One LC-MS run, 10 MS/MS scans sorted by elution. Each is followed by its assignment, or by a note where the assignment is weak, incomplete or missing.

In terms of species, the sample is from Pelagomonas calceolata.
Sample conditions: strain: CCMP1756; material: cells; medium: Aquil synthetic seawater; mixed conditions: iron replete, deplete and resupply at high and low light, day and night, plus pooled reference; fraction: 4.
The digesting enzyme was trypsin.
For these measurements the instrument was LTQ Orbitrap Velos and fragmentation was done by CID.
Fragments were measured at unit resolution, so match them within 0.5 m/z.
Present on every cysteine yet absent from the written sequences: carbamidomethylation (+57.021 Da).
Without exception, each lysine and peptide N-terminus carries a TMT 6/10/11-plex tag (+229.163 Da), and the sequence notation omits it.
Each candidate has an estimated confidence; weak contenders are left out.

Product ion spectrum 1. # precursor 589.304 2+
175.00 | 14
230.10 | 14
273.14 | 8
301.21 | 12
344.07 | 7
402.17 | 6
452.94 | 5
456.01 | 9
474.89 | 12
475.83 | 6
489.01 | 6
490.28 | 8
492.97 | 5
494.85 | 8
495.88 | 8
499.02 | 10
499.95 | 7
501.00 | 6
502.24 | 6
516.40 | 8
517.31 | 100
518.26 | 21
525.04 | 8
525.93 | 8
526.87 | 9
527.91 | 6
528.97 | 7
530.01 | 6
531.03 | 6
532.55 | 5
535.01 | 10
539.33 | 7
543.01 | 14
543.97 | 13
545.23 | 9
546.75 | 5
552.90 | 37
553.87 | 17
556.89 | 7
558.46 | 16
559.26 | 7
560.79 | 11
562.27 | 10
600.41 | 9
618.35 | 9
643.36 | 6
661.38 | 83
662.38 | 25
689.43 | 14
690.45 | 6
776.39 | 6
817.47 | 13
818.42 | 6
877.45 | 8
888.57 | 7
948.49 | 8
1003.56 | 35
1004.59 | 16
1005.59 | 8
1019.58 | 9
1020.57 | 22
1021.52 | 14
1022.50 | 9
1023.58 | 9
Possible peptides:
* ATDTAQADR - 0.99
Backbone bonds with an ion: 8 of 8
Neutral mass: 1176.593 Da
Fragment assignments: 301.21 -> b(1), 402.17 -> b(2), 517.31 -> b(3), 518.26 -> b(3) M+1, 600.41 -> b(4)-H2O, 618.35 -> b(4), 643.36 -> y(6)-H2O, 661.38 -> y(6), 662.38 -> y(6) M+1, 689.43 -> b(5), 690.45 -> b(5) M+1, 776.39 -> y(7), 817.47 -> b(6), 818.42 -> b(6) M+1, 877.45 -> y(8), 888.57 -> b(7), 1003.56 -> b(8), 1004.59 -> b(8) M+1

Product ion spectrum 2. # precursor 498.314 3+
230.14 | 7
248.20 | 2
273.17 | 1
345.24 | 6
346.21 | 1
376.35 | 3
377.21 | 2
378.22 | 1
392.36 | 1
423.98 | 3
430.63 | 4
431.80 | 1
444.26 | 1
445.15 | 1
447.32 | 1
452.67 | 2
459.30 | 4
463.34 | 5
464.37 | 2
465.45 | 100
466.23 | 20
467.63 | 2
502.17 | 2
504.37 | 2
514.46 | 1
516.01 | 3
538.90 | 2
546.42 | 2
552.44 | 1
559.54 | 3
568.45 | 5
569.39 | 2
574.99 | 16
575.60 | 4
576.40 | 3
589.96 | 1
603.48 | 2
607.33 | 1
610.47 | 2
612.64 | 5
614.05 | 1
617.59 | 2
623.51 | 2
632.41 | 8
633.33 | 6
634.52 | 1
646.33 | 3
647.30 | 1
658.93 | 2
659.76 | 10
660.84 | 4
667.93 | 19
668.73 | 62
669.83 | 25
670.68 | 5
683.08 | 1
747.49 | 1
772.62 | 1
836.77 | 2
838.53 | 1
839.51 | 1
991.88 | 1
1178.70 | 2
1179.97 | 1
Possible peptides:
* DGTKGLSK - 0.90
Backbone bonds with an ion: 4 of 7
Neutral mass: 1491.920 Da
Fragment assignments: 345.24 -> b(1), 376.35 -> y(1), 459.30 -> b(5)++, 463.34 -> y(2), 464.37 -> y(2) M+1, 516.01 -> b(6)++, 559.54 -> b(7)++, 574.99 -> y(7)++

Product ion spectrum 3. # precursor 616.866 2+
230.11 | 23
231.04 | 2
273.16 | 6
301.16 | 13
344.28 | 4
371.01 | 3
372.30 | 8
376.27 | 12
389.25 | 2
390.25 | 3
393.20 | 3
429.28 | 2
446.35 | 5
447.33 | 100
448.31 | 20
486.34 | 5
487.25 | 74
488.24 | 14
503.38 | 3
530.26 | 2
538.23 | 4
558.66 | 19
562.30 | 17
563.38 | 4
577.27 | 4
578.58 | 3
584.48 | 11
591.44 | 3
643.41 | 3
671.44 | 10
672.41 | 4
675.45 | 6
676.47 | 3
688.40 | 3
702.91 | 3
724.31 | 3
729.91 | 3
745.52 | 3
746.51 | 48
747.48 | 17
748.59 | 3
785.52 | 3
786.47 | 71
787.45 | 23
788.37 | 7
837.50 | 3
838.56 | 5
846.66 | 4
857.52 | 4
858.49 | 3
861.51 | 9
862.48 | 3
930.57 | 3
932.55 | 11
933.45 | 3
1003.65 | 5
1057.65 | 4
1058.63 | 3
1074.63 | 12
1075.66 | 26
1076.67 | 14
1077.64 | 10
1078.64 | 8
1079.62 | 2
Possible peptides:
* AADALDAK - 0.99
Backbone bonds with an ion: 7 of 7
Neutral mass: 1231.717 Da
Fragment assignments: 273.16 -> a(1), 301.16 -> b(1), 344.28 -> a(2), 372.30 -> b(2), 376.27 -> y(1), 429.28 -> y(2)-H2O, 447.33 -> y(2), 448.31 -> y(2) M+1, 487.25 -> b(3), 488.24 -> b(3) M+1, 562.30 -> y(3), 563.38 -> y(3) M+1, 643.41 -> a(5), 671.44 -> b(5), 672.41 -> b(5) M+1, 675.45 -> y(4), 676.47 -> y(4) M+1, 746.51 -> y(5), 747.48 -> y(5) M+1, 786.47 -> b(6), 787.45 -> b(6) M+1, 857.52 -> b(7), 858.49 -> b(7) M+1, 861.51 -> y(6), 862.48 -> y(6) M+1, 932.55 -> y(7), 933.45 -> y(7) M+1

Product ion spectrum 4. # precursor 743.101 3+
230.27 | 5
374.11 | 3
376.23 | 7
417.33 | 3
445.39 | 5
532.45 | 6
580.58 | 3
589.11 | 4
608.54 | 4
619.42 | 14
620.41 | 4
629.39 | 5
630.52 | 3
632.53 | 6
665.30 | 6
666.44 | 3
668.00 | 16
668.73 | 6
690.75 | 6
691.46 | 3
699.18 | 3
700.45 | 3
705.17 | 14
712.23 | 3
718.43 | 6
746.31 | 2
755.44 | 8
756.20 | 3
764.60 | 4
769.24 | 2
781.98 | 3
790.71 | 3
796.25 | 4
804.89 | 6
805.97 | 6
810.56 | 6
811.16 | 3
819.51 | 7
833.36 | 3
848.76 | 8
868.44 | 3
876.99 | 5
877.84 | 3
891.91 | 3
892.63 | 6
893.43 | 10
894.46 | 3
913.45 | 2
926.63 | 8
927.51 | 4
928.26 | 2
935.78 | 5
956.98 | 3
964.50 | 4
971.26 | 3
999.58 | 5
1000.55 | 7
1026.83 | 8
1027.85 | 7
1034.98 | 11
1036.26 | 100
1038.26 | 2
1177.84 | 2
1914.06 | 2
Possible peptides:
* GSAYGVEASKTVSGVK - 0.99
Backbone bonds with an ion: 13 of 15
Neutral mass: 2226.281 Da
Fragment assignments: 374.11 -> b(2), 376.23 -> y(1), 417.33 -> a(3), 532.45 -> y(3), 619.42 -> y(4), 620.41 -> y(4) M+1, 632.53 -> y(8)++, 665.30 -> b(5), 666.44 -> b(5) M+1, 668.00 -> y(9)++, 700.45 -> y(5)-H2O, 705.17 -> b(10)++, 718.43 -> y(5), 755.44 -> b(11)++, 781.98 -> y(11)++, 804.89 -> b(12)++, 810.56 -> y(12)++, 819.51 -> y(6), 848.76 -> b(13)++, 876.99 -> b(14)++, 891.91 -> y(13)++, 893.43 -> b(7), 894.46 -> b(7) M+1, 926.63 -> b(15)++, 964.50 -> b(8), 971.26 -> y(15)++

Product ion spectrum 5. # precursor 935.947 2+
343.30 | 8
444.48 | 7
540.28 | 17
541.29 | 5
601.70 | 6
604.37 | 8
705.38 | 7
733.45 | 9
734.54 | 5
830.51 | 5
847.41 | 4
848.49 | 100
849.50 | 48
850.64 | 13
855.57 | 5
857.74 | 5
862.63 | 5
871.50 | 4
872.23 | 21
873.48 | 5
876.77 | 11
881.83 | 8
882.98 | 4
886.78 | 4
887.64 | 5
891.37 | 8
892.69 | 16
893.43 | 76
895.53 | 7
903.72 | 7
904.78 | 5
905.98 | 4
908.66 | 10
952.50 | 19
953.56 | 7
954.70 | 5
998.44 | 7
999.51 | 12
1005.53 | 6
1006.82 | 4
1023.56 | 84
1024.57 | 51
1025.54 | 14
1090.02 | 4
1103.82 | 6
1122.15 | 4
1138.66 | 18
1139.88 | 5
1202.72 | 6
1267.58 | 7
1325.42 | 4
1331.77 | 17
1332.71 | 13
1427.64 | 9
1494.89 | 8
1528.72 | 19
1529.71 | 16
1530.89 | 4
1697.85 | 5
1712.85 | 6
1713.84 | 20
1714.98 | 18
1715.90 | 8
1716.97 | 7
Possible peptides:
* LTCEDAPSVEYMAR - 0.99
Backbone bonds with an ion: 10 of 13
Neutral mass: 1869.879 Da
Fragment assignments: 343.30 -> b(1), 444.48 -> b(2), 540.28 -> y(4), 541.29 -> y(4) M+1, 604.37 -> b(3), 733.45 -> b(4), 734.54 -> b(4) M+1, 830.51 -> b(5)-H2O, 848.49 -> b(5), 849.50 -> b(5) M+1, 855.57 -> y(7), 952.50 -> y(8), 953.56 -> y(8) M+1, 998.44 -> b(7)-H2O, 999.51 -> b(7)-NH3, 1005.53 -> y(9)-H2O, 1023.56 -> y(9), 1024.57 -> y(9) M+1, 1138.66 -> y(10), 1202.72 -> b(9), 1267.58 -> y(11), 1331.77 -> b(10), 1332.71 -> b(10) M+1, 1427.64 -> y(12), 1494.89 -> b(11), 1528.72 -> y(13), 1529.71 -> y(13) M+1

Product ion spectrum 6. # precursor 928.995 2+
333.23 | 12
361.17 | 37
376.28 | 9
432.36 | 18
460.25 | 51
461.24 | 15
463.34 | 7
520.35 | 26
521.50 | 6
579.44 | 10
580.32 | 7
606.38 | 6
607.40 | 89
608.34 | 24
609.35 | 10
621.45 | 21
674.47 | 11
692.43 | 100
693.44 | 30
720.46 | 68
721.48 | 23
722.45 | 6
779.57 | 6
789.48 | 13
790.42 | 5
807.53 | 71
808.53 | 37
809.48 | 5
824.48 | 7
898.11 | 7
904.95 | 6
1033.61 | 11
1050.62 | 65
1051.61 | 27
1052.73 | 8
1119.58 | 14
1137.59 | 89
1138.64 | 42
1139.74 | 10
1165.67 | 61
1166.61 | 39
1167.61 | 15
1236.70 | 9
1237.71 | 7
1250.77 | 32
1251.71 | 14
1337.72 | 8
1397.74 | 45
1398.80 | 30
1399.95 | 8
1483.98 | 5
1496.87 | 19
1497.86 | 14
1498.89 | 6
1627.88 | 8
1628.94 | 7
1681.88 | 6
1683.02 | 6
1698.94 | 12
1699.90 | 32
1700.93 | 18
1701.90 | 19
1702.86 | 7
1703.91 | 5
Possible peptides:
* MVFISQDDATGSK - 0.99
Backbone bonds with an ion: 10 of 12
Neutral mass: 1855.975 Da
Fragment assignments: 333.23 -> a(1), 361.17 -> b(1), 376.28 -> y(1), 432.36 -> a(2), 460.25 -> b(2), 461.24 -> b(2) M+1, 463.34 -> y(2), 520.35 -> y(3), 521.50 -> y(3) M+1, 579.44 -> a(3), 607.40 -> b(3), 608.34 -> b(3) M+1, 621.45 -> y(4), 674.47 -> y(5)-H2O, 692.43 -> y(5), 693.44 -> y(5) M+1, 720.46 -> b(4), 721.48 -> b(4) M+1, 779.57 -> a(5), 789.48 -> b(5)-H2O or y(6)-H2O, 807.53 -> y(6) or b(5), 1033.61 -> b(7)-NH3, 1050.62 -> y(8), 1051.61 -> y(8) M+1, 1119.58 -> y(9)-H2O, 1137.59 -> y(9), 1138.64 -> y(9) M+1, 1165.67 -> b(8), 1166.61 -> b(8) M+1, 1236.70 -> b(9), 1237.71 -> b(9) M+1, 1250.77 -> y(10), 1251.71 -> y(10) M+1, 1337.72 -> b(10), 1397.74 -> y(11), 1398.80 -> y(11) M+1, 1496.87 -> y(12), 1497.86 -> y(12) M+1

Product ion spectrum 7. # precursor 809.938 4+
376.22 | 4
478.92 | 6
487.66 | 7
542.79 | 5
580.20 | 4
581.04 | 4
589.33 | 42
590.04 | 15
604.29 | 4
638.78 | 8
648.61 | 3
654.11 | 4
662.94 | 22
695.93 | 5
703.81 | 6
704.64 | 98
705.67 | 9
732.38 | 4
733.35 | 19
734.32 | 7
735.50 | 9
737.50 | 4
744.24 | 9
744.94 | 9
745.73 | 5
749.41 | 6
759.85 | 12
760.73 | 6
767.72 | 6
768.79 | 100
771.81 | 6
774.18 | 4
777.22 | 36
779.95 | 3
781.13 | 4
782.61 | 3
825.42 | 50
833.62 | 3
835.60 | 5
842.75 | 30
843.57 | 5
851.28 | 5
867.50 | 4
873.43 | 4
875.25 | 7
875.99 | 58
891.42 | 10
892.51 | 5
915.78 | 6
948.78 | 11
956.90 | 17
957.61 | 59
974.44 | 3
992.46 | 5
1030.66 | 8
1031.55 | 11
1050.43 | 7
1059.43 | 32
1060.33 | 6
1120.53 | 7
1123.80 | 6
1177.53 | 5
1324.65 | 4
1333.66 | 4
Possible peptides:
* TSGEEASTQGFYTIQPTFTLKDK - 0.99
Backbone bonds with an ion: 12 of 22
Neutral mass: 3235.723 Da
Fragment assignments: 376.22 -> y(1), 589.33 -> b(10)++, 604.29 -> b(4), 638.78 -> y(12)+++, 662.94 -> b(11)++, 704.64 -> y(8)++, 733.35 -> b(5), 734.32 -> b(5) M+1, 735.50 -> b(12)-H2O++, 744.24 -> b(12)++, 768.79 -> y(9)++, 825.42 -> y(10)++, 842.75 -> b(14)-H2O++, 873.43 -> b(7)-H2O, 875.99 -> y(11)++, 891.42 -> b(7), 892.51 -> b(7) M+1, 956.90 -> y(12)++, 974.44 -> b(8)-H2O, 992.46 -> b(8), 1030.66 -> y(13)++, 1059.43 -> y(14)++, 1120.53 -> b(9), 1177.53 -> b(10), 1324.65 -> b(11)

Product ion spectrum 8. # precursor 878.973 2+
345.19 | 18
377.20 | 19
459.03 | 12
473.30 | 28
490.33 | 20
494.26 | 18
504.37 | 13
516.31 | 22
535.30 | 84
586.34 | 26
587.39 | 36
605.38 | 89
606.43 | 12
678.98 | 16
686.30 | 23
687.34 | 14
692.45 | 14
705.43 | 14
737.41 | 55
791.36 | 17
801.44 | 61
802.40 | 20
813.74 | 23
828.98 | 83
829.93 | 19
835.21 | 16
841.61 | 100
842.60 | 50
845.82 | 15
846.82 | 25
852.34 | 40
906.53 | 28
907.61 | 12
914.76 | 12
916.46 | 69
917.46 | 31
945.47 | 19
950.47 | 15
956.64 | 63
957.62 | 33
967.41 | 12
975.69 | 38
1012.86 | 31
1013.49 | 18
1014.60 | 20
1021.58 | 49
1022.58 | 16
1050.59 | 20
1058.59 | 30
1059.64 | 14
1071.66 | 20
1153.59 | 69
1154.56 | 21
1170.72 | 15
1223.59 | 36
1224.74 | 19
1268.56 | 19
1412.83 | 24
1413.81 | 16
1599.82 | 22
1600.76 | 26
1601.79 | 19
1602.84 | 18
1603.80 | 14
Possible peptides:
* DGGGAVDDAAVQALLR - 0.99
Backbone bonds with an ion: 7 of 15
Neutral mass: 1755.931 Da
Fragment assignments: 345.19 -> b(1), 516.31 -> b(4), 587.39 -> b(5), 686.30 -> b(6), 801.44 -> b(7), 802.40 -> b(7) M+1, 841.61 -> y(8), 842.60 -> y(8) M+1, 916.46 -> b(8), 917.46 -> b(8) M+1, 956.64 -> y(9), 957.62 -> y(9) M+1, 1058.59 -> b(10), 1059.64 -> b(10) M+1, 1071.66 -> y(10), 1170.72 -> y(11), 1412.83 -> y(15), 1413.81 -> y(15) M+1

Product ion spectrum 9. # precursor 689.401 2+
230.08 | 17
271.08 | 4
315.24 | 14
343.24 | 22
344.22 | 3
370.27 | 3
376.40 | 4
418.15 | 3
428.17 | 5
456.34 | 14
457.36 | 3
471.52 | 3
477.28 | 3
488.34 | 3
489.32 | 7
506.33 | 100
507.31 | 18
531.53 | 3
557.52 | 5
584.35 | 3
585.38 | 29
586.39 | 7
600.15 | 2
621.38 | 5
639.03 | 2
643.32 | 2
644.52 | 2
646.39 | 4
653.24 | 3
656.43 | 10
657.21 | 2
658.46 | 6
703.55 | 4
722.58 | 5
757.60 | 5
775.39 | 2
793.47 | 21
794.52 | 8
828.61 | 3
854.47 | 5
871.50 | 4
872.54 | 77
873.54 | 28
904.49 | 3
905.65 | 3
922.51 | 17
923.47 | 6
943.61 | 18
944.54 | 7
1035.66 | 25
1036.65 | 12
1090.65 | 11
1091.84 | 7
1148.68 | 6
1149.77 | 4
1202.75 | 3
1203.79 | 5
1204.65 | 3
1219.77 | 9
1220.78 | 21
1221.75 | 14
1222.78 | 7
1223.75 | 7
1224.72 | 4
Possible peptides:
* LLEATDAFLR - 0.99
Backbone bonds with an ion: 9 of 9
Neutral mass: 1376.787 Da
Fragment assignments: 315.24 -> a(1), 343.24 -> b(1), 456.34 -> b(2), 457.36 -> b(2) M+1, 488.34 -> y(4)-H2O, 489.32 -> y(4)-NH3, 506.33 -> y(4), 507.31 -> y(4) M+1, 557.52 -> a(3), 585.38 -> b(3), 586.39 -> b(3) M+1, 621.38 -> y(5), 656.43 -> b(4), 757.60 -> b(5), 775.39 -> y(7)-H2O, 793.47 -> y(7), 794.52 -> y(7) M+1, 854.47 -> b(6)-H2O, 872.54 -> b(6), 873.54 -> b(6) M+1, 904.49 -> y(8)-H2O, 922.51 -> y(8), 923.47 -> y(8) M+1, 943.61 -> b(7), 944.54 -> b(7) M+1, 1035.66 -> y(9), 1036.65 -> y(9) M+1, 1090.65 -> b(8), 1091.84 -> b(8) M+1, 1203.79 -> b(9), 1204.65 -> b(9) M+1

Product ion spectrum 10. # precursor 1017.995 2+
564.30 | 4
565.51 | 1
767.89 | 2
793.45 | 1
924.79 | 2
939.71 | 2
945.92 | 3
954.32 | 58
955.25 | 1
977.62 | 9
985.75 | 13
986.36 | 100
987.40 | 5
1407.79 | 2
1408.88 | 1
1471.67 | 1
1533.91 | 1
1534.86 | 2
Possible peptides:
* GM[Oxidation]SIM[Oxidation]NSFINDIFER - 0.60
Neutral mass: 2033.975 Da
Fragment assignments: 564.30 -> y(4), 793.45 -> y(6), 1471.67 -> b(11)